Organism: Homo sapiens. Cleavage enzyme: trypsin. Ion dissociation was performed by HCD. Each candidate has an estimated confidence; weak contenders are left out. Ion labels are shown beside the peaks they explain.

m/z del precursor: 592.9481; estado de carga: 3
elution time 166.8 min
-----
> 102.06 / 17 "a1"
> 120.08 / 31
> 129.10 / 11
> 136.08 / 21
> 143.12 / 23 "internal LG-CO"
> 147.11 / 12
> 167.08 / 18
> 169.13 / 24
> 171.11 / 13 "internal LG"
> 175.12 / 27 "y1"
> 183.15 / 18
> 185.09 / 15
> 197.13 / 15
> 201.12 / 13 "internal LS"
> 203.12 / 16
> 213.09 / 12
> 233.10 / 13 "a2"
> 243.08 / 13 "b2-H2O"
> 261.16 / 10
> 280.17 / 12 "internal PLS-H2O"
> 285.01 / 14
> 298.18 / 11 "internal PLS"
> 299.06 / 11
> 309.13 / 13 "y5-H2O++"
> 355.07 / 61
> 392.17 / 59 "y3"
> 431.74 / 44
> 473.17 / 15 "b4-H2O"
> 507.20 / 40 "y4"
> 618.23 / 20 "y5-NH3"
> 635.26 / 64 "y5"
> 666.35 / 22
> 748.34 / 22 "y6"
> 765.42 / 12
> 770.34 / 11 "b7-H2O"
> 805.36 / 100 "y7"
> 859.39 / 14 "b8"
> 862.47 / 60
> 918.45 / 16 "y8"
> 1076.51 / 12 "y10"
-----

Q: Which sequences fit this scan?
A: EMETPLSALGIQDGC[Carbamidomethyl]R - confident, 99%

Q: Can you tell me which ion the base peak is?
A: The ion observed at m/z 805.36 is y7. It represents the last 7 residues (GIQDGCR), charge 1+.

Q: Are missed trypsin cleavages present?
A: None were missed.

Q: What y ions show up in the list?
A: y1, y3, y4, y5, y6, y7, y8 and y10.